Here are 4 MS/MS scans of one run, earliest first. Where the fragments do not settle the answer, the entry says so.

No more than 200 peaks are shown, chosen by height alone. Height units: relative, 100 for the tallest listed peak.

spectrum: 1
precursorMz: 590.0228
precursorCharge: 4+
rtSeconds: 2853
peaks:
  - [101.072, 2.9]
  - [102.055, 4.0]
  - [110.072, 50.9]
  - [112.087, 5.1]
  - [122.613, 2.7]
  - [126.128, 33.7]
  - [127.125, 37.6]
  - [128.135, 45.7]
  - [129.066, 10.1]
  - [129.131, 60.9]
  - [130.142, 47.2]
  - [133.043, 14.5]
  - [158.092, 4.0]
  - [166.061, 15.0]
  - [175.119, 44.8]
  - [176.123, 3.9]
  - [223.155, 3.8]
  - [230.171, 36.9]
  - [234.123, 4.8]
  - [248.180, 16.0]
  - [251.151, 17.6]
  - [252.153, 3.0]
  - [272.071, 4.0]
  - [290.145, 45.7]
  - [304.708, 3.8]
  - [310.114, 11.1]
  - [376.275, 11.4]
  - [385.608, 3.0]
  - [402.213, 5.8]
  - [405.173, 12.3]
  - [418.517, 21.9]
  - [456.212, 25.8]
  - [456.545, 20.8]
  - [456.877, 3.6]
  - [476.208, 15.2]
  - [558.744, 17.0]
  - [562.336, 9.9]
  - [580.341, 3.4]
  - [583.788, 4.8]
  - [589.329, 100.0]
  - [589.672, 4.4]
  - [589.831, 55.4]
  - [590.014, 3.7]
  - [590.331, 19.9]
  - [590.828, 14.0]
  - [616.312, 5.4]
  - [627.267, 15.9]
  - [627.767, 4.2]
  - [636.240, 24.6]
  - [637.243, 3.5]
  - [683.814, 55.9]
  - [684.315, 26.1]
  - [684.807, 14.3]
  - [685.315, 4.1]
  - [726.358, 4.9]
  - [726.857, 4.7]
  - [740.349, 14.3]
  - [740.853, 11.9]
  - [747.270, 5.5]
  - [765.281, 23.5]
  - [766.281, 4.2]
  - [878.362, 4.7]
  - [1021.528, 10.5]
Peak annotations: 175.119 y1, 290.145 y2, 405.173 y3, 476.208 y4, 636.240 y5, 765.281 y6, 878.362 y7, 251.151 b2, 304.708 b3^2, 683.814 b9^2, 456.212 b9^3, 740.349 b10^2, 158.092 y1-NH3, 310.114 y5-NH3^2, 747.270 y6-H2O, 223.155 a2, 102.055 Imm-E, 110.072 Imm-H, 112.087 Imm-R-NH3, 133.043 Imm-C(cam), 230.171 cleaved tag, 126.128 reporter ion, 127.125 reporter ion, 128.135 reporter ion, 129.131 reporter ion, 130.142 reporter ion, 176.123 y1 iso1, 252.153 b2 iso1, 456.545 b9^3 iso1, 456.877 b9^3 iso2, 637.243 y5 iso1, 684.315 b9^2 iso1, 740.853 b10^2 iso1, 766.281 y6 iso1
Likeliest peptide: IHK(tmt)EC(cam)C(cam)HGDLLEC(cam)ADDR, confident, 99%
Bonds covered: 10 of 16
Precursor neutral mass: 2356.062 Da

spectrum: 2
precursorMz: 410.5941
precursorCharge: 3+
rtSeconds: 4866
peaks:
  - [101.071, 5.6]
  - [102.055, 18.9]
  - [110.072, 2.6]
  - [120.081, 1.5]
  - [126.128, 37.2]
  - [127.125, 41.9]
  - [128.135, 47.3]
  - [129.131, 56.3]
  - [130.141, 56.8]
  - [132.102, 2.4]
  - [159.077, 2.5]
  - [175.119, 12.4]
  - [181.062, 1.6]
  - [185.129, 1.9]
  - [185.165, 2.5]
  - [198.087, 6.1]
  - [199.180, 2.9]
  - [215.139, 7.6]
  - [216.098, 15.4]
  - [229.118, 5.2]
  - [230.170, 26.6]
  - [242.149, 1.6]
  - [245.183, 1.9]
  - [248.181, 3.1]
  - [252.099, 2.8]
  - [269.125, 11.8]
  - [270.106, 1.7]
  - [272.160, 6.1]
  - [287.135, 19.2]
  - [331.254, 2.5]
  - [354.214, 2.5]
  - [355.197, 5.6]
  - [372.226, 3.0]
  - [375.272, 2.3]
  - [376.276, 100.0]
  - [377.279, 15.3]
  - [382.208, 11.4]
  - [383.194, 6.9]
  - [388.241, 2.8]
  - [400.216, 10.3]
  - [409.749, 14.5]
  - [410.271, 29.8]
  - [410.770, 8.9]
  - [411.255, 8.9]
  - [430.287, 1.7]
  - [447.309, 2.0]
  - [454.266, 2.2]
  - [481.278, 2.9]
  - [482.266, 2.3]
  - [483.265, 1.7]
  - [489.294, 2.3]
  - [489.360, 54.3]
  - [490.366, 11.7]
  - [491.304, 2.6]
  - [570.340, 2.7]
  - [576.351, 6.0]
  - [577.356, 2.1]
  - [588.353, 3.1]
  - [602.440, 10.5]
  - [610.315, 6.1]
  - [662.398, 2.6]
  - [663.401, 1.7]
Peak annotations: 376.276 y1, 489.360 y2, 245.183 y2^2, 602.440 y3, 216.098 b2, 287.135 b3, 400.216 b4, 198.087 b2-H2O, 269.125 b3-H2O, 270.106 b3-NH3, 382.208 b4-H2O, 383.194 b4-NH3, 481.278 b5-H2O, 482.266 b5-NH3, 610.315 b6-H2O, 101.071 a1, 372.226 a4, 159.077 internal SA, 185.129 internal AL, 229.118 internal VE, 272.160 internal SAL, 102.055 Imm-E, 230.170 cleaved tag, 126.128 reporter ion, 127.125 reporter ion, 128.135 reporter ion, 129.131 reporter ion, 130.141 reporter ion, 377.279 y1 iso1, 490.366 y2 iso1
Likeliest peptide: QSALVELLK(tmt), confident, 99%
Bonds covered: 6 of 8
Precursor neutral mass: 1228.760 Da

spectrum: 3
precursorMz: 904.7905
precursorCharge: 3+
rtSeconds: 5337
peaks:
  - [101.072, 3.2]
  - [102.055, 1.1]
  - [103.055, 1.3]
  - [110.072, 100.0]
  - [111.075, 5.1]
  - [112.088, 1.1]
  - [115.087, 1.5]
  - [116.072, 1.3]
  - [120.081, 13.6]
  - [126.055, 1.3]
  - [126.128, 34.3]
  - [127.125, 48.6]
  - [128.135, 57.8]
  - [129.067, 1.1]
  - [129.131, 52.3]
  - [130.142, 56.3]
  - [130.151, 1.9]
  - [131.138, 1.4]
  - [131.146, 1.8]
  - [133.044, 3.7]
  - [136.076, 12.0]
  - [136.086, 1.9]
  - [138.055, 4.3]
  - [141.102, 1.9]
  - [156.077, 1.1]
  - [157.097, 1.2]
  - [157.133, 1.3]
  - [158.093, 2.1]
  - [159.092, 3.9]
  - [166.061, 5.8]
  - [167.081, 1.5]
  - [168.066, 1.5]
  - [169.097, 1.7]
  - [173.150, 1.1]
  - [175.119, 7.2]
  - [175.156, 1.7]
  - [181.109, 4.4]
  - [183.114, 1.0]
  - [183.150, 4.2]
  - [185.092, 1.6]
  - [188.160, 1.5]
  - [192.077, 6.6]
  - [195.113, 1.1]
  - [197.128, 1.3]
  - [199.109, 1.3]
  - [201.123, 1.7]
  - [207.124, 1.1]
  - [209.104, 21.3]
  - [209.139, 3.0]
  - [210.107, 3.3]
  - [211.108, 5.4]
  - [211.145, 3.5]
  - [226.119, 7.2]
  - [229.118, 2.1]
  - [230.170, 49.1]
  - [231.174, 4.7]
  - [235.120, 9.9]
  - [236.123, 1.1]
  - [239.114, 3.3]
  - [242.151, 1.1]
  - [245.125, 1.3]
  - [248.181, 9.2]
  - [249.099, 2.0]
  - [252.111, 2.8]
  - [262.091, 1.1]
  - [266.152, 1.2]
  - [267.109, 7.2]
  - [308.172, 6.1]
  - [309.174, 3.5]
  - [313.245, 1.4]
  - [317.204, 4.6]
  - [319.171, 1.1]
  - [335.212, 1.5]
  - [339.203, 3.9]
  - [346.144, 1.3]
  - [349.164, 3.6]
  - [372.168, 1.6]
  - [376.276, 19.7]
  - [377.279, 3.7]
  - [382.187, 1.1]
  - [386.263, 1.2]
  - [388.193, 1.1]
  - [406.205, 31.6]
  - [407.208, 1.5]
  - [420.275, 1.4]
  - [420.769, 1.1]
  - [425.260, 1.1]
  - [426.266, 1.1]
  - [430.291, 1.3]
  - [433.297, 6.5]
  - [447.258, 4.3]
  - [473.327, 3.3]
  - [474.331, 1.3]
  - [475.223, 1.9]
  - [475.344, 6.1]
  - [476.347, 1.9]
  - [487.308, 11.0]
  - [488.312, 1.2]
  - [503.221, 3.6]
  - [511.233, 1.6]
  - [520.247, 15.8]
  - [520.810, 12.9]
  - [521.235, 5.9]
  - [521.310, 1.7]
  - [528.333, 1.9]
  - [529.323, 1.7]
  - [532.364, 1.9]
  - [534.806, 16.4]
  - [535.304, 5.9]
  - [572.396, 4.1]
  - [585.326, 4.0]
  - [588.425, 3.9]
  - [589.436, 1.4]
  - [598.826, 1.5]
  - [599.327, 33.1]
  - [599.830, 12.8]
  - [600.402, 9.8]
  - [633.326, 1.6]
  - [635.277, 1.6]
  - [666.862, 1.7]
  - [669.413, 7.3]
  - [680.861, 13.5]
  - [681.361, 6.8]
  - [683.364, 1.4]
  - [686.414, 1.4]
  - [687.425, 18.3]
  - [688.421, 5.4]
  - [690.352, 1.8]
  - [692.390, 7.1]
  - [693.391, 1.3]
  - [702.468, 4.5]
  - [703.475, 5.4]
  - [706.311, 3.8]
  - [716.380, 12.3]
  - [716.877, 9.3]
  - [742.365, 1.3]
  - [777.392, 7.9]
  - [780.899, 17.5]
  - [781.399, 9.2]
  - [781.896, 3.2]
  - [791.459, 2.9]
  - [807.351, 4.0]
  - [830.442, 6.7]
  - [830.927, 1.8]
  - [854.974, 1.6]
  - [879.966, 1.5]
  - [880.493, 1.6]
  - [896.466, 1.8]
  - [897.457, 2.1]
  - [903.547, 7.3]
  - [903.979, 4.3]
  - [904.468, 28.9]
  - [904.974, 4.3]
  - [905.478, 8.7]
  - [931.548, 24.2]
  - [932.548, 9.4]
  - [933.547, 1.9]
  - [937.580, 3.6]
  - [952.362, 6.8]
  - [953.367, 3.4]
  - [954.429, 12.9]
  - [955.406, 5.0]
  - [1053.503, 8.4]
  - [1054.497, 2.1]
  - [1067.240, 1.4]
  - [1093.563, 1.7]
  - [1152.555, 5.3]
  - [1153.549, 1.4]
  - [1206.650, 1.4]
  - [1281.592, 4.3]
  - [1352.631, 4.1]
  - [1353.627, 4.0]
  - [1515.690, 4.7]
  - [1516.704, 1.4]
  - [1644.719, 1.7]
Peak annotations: 175.119 y1, 319.171 y3, 406.205 y4, 520.247 y5, 635.277 y6, 706.311 y7, 807.351 y8, 954.429 y9, 1053.503 y10, 1152.555 y11, 1281.592 y12, 1352.631 y13, 1515.690 y14, 317.204 b1, 430.291 b2, 487.308 b3, 687.425 b5, 931.548 b7, 534.806 b8^2, 599.327 b9^2, 680.861 b10^2, 716.380 b11^2, 780.899 b12^2, 830.442 b13^2, 879.966 b14^2, 158.093 y1-NH3, 245.125 y2-NH3, 388.193 y4-H2O, 503.221 y5-NH3, 252.111 y5-NH3^2, 669.413 b5-H2O, 903.547 a7, 157.097 internal SP-CO, 167.081 internal SP-H2O, 183.114 internal IS-H2O, 185.092 internal SP, 201.123 internal IS, 211.108 internal EV-H2O, 229.118 internal EV, 239.114 internal HE-CO, 249.099 internal HE-H2O, 267.109 internal HE, 382.187 internal PFH, 447.258 internal VVFT, 511.233 internal PFHE, 102.055 Imm-E, 110.072 Imm-H, 112.088 Imm-R-NH3, 120.081 Imm-F, 136.076 Imm-Y, 230.170 cleaved tag, 126.128 reporter ion, 127.125 reporter ion, 128.135 reporter ion, 129.131 reporter ion, 130.142 reporter ion, 131.138 reporter ion, 131.146 reporter ion, 111.075 Imm-H iso1, 231.174 cleaved tag iso1, 407.208 y4 iso1, 488.312 b3 iso1, 535.304 b8^2 iso1, 599.830 b9^2 iso1, 681.361 b10^2 iso1, 716.877 b11^2 iso1, 781.399 b12^2 iso1, 781.896 b12^2 iso2, 932.548 b7 iso1, 933.547 b7 iso2, 1153.549 y11 iso1, 1353.627 y13 iso1, 1516.704 y14 iso1
Likeliest peptide: (tmt)-SLGISPFHEYAEVVFTAN(deam)NSGSR, likely, 80% / (tmt)-SLGISPFHEYAEVVFTANN(deam)SGSR, unlikely, 15%
Precursor neutral mass: 2711.350 Da

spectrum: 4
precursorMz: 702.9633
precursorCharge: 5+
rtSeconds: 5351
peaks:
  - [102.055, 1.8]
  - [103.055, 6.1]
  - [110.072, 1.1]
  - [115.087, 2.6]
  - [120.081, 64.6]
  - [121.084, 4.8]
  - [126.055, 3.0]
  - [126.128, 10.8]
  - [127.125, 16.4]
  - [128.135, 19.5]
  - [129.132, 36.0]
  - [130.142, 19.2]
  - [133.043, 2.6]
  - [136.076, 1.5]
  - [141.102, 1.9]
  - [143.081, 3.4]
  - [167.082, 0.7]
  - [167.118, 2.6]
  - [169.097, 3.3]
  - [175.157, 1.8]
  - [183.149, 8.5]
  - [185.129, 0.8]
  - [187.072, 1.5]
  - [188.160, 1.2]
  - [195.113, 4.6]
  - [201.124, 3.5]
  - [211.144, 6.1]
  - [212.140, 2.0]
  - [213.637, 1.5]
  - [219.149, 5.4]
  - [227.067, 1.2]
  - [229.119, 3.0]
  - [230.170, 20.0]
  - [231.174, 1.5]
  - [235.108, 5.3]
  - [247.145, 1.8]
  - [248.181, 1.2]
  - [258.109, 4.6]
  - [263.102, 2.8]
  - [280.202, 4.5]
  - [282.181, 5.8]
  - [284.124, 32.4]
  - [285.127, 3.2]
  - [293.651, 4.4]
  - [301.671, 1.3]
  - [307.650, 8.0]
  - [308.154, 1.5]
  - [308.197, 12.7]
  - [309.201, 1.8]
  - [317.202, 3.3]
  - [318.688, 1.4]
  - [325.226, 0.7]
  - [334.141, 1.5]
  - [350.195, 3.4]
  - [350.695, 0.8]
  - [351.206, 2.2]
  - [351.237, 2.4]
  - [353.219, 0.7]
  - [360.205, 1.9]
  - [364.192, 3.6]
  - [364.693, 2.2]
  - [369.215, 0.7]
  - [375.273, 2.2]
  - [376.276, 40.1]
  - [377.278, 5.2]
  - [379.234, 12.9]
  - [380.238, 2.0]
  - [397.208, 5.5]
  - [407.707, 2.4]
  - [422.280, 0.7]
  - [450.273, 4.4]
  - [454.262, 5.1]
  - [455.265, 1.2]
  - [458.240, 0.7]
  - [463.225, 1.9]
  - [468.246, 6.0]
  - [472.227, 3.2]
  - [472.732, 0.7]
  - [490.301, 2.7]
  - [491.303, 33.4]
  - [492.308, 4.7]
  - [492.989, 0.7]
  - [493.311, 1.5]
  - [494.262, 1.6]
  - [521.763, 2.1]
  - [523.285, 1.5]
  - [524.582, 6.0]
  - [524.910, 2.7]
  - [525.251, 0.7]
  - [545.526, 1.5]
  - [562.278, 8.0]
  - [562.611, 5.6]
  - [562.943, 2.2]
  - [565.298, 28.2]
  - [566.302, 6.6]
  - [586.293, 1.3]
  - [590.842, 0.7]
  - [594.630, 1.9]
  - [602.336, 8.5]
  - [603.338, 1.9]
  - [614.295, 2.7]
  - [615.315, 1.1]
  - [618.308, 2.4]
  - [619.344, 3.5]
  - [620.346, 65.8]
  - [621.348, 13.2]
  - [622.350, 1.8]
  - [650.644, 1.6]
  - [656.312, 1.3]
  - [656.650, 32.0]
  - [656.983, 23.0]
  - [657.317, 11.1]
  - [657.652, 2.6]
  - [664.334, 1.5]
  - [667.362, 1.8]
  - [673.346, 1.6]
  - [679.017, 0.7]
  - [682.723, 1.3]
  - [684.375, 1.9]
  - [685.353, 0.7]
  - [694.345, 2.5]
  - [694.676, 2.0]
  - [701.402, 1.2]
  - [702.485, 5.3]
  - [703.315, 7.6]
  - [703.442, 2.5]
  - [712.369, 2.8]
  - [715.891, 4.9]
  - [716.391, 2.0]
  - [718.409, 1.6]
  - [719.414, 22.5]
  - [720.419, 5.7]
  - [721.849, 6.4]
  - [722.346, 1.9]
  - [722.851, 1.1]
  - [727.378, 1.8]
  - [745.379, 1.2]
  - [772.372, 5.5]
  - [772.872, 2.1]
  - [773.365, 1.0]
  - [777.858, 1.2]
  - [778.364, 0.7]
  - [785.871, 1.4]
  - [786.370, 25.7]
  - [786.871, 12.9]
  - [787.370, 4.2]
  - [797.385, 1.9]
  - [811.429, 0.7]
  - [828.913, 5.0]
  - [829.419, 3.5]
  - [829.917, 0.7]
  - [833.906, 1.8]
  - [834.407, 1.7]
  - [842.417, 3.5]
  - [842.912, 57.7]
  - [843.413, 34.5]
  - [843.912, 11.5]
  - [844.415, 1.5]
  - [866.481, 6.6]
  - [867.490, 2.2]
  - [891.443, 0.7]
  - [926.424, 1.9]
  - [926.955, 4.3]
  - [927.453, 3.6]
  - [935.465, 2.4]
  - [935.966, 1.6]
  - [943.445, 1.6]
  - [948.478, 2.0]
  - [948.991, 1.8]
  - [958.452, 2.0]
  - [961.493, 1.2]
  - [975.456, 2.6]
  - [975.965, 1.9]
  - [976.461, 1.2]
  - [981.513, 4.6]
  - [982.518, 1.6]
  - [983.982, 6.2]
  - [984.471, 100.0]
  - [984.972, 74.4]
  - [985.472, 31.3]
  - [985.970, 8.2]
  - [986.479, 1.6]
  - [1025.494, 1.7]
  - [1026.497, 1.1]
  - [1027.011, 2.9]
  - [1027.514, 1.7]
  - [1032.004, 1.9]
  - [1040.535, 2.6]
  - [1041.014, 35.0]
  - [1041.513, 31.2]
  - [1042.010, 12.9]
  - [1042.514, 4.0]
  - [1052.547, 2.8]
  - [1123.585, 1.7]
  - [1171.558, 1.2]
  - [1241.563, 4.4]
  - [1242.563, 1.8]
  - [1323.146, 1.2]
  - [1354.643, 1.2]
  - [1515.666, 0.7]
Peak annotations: 376.276 y1, 491.303 y2, 620.346 y3, 719.414 y4, 866.481 y5, 981.513 y6, 1052.547 y7, 1123.585 y8, 667.362 y10^2, 715.891 y11^2, 317.202 b1, 454.262 b2, 614.295 b3, 307.650 b3^2, 727.378 b4, 364.192 b4^2, 407.707 b5^2, 943.445 b6, 472.227 b6^2, 521.763 b7^2, 1171.558 b8, 664.334 b9^2, 721.849 b10^2, 786.370 b11^2, 524.582 b11^3, 842.912 b12^2, 562.278 b12^3, 891.443 b13^2, 594.630 b13^3, 926.955 b14^2, 618.308 b14^3, 984.471 b15^2, 656.650 b15^3, 1041.014 b16^2, 694.345 b16^3, 602.336 y3-H2O, 301.671 y3-H2O^2, 701.402 y4-H2O, 351.206 y4-H2O^2, 463.225 b6-H2O^2, 777.858 b11-NH3^2, 833.906 b12-H2O^2, 1032.004 b16-H2O^2, 115.087 internal AA-CO, 141.102 internal PA-CO, 143.081 internal AA, 167.118 internal PP-CO, 169.097 internal PA, 183.149 internal LP-CO, 185.129 internal LA, 187.072 internal AD, 195.113 internal PP, 201.124 internal IS, 211.144 internal LP, 219.149 internal FV-CO, 229.119 internal EV, 235.108 internal DF-CO, 247.145 internal FV, 258.109 internal AAD, 263.102 internal DF, 282.181 internal LPA, 284.124 internal PAD, 308.197 internal LPP, 334.141 internal ADF, 353.219 internal PLAA, 379.234 internal PPLA, 397.208 internal LPAD, 450.273 internal PPLAA, 468.246 internal PLAAD, 494.262 internal PADLP, 565.298 internal PPLAAD, 615.315 internal PLAADF, 102.055 Imm-E, 110.072 Imm-H, 120.081 Imm-F, 133.043 Imm-C(cam), 230.170 cleaved tag, 126.128 reporter ion, 127.125 reporter ion, 128.135 reporter ion, 129.132 reporter ion, 130.142 reporter ion, 121.084 Imm-F iso1, 231.174 cleaved tag iso1, 285.127 internal PAD iso1, 308.154 b3^2 iso1, 309.201 internal LPP iso1, 364.693 b4^2 iso1, 377.278 y1 iso1, 380.238 internal PPLA iso1, 455.265 b2 iso1, 472.732 b6^2 iso1, 492.308 y2 iso1, 493.311 y2 iso2, 562.611 b12^3 iso1, 562.943 b12^3 iso2, 566.302 internal PPLAAD iso1, 603.338 y3-H2O iso1, 621.348 y3 iso1, 622.350 y3 iso2, 656.983 b15^3 iso1, 657.317 b15^3 iso2, 657.652 b15^3 iso3, 694.676 b16^3 iso1, 716.391 y11^2 iso1, 720.419 y4 iso1, 722.346 b10^2 iso1, 722.851 b10^2 iso2, 778.364 b11-NH3^2 iso1, 786.871 b11^2 iso1, 787.370 b11^2 iso2, 834.407 b12-H2O^2 iso1, 843.413 b12^2 iso1, 843.912 b12^2 iso2, 844.415 b12^2 iso3, 867.490 y5 iso1, 927.453 b14^2 iso1, 982.518 y6 iso1, 984.972 b15^2 iso1, 985.472 b15^2 iso2, 985.970 b15^2 iso3, 1041.513 b16^2 iso1, 1042.010 b16^2 iso2, 1042.514 b16^2 iso3
Likeliest peptide: (tmt)-SHC(cam)ISEVERDELPADLPPLAADFVEDK(tmt), likely, 75%
Precursor neutral mass: 3509.780 Da

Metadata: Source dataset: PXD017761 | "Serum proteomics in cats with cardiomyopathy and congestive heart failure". The sample originates from Felis catus. The sample: material: serum. The digestion used trypsin. Analysis was carried out on Q Exactive.